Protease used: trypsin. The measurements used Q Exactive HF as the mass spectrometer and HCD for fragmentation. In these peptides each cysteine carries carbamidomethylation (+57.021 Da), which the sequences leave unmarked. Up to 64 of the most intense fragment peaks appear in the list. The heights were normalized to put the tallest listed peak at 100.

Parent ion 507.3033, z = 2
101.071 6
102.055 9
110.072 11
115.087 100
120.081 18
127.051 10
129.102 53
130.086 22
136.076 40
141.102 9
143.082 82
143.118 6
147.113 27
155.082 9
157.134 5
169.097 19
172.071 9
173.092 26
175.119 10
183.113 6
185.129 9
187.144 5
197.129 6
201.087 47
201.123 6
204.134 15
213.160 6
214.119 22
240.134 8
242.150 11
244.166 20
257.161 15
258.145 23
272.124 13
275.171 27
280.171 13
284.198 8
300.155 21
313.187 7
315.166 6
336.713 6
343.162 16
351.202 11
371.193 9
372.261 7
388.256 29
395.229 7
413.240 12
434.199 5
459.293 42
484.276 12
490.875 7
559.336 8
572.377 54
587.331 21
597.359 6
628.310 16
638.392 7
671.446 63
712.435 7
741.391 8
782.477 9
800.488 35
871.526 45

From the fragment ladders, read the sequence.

The precursor, m/z 507.3033 with charge state 2+, has neutral mass 1012.592 Da.

y ladder from the C-terminus, baseline water + proton = 19.018:
y1 147.113: +128.095 = K
y2 275.171: +128.058 = Q
y3 388.256: +113.085 = L/I
y4 459.293: +71.037 = A
y5 572.377: +113.084 = L/I
y6 671.446: +99.069 = V
y7 800.488: +129.042 = E
y8 871.526: +71.038 = A
The gap from the last y ion to the whole peptide (MH+) is 142.07, which corresponds to perhaps A + A

b-ion ladder, read starting at the N-terminus, from a single proton (1.007):
b2 143.082: +142.075 = perhaps A + A
b3 214.119: +71.037 = A
b4 343.162: +129.043 = E

That gives <gap 142.075>AEVLALQK; these steps do not settle the rest. L stands for leucine or isoleucine, which have the same mass.

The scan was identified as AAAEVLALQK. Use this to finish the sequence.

Gap 142.075 -> AA (142.074)
Its calculated mass is 1012.592 Da, and the precursor gives 1012.592.

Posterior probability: 99%
Annotated peaks:
* 147.113 = y1
* 275.171 = y2
* 388.256 = y3
* 459.293 = y4
* 572.377 = y5
* 671.446 = y6
* 800.488 = y7
* 871.526 = y8
* 143.082 = b2
* 214.119 = b3
* 343.162 = b4
* 129.102 = y1-H2O
* 130.086 = y1-NH3
* 257.161 = y2-H2O
* 258.145 = y2-NH3
* 782.477 = y7-H2O
* 115.087 = a2
* 315.166 = a4
* 157.134 = internal LA-CO
* 173.092 = internal AE-CO
* 185.129 = internal LA
* 201.087 = internal AE
* 213.160 = internal VL
* 242.150 = internal LQ
* 272.124 = internal AAE
* 284.198 = internal VLA
* 300.155 = internal AEV
* 313.187 = internal ALQ
* 371.193 = internal AAEV
* 413.240 = internal AEVL
* 101.071 = Imm-Q
* 102.055 = Imm-E